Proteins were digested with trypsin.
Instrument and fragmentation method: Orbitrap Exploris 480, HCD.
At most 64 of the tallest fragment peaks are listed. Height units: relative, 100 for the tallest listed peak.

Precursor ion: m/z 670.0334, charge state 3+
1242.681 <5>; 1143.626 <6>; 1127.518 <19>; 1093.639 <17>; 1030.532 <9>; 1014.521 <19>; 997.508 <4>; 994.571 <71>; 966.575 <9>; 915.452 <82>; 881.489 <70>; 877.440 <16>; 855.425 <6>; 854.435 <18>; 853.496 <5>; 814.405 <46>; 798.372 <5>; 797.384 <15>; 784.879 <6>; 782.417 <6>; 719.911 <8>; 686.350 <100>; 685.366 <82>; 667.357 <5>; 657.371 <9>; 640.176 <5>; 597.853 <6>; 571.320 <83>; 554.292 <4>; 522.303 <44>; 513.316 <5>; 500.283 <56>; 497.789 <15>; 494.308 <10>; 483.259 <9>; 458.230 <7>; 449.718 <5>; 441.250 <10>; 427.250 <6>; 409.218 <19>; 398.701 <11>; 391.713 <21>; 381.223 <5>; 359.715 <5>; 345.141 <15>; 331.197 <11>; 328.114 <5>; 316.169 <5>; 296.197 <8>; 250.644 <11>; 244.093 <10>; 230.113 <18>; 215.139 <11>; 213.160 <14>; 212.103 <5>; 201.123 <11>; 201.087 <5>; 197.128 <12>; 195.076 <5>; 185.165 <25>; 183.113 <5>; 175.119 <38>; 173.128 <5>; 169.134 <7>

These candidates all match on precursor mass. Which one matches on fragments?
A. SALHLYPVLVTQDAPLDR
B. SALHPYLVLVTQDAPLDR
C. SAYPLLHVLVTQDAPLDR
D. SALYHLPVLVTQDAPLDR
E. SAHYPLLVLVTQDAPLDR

A

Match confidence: almost certain
Ion assignments:
* 175.12 = y1
* 500.28 = y4
* 250.64 = y4^2+
* 571.32 = y5
* 686.35 = y6
* 814.41 = y7
* 915.45 = y8
* 458.23 = y8^2+
* 1014.52 = y9
* 409.22 = b4
* 522.30 = b5
* 685.37 = b6
* 782.42 = b7
* 391.71 = b7^2+
* 881.49 = b8
* 441.25 = b8^2+
* 994.57 = b9
* 497.79 = b9^2+
* 1093.64 = b10
* 597.85 = b11^2+
* 483.26 = y4-NH3
* 554.29 = y5-NH3
* 797.38 = y7-NH3
* 398.70 = y7-H2O^2+
* 449.72 = y8-NH3^2+
* 667.36 = b6-H2O
* 381.22 = a4
* 494.31 = a5
* 657.37 = a6
* 853.50 = a8
* 966.58 = a9
* 169.13 = int(PV-CO)
* 173.13 = int(VT-CO)
* 183.11 = int(VT-H2O)
* 185.17 = int(VL-CO)
* 197.13 = int(PV)
* 201.12 = int(VT)
* 212.10 = int(TQ-H2O)
* 213.16 = int(VL)
* 230.11 = int(TQ)
* 244.09 = int(QD)
* 345.14 = int(TQD)